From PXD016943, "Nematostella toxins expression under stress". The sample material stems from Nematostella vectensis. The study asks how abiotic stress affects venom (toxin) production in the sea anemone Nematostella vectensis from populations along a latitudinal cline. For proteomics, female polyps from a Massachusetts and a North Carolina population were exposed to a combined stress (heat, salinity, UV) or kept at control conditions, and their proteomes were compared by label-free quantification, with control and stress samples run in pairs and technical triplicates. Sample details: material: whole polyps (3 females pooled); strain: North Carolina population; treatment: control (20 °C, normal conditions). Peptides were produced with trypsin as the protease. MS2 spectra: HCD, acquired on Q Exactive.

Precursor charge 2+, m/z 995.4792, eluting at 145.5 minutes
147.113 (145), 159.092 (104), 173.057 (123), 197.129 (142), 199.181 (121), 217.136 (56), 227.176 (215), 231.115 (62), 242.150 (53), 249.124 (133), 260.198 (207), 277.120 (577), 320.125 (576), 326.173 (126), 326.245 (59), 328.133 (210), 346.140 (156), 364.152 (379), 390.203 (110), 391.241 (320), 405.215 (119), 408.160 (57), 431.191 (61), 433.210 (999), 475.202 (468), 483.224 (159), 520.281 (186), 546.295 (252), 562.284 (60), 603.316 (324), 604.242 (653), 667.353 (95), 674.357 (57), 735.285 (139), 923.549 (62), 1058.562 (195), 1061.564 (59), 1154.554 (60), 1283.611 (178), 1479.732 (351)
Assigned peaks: [(147.11, "y1"), (231.12, "b2-H2O"), (249.12, "b2"), (346.14, "b3-H2O"), (364.15, "b3"), (520.28, "y4"), (1154.55, "y9"), (1283.61, "y10"), (1479.73, "y12")]
Peptide: FTDFPVEIC[+57.0215]DFVMLEK - 0.90
Monoisotopic mass: 1988.9264 Da
Precursor error: +8.8 ppm
Explained intensity: 20%
Cleavages seen: 7 of 15
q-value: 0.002
Protein: Uncharacterized protein (NEMVEDRAFT_v1g106465, A7S6J9)
Measured neutral mass: 1988.944 Da
Stretches of unproven order: F1-T2, P5-V6, I8-V12, M13-E15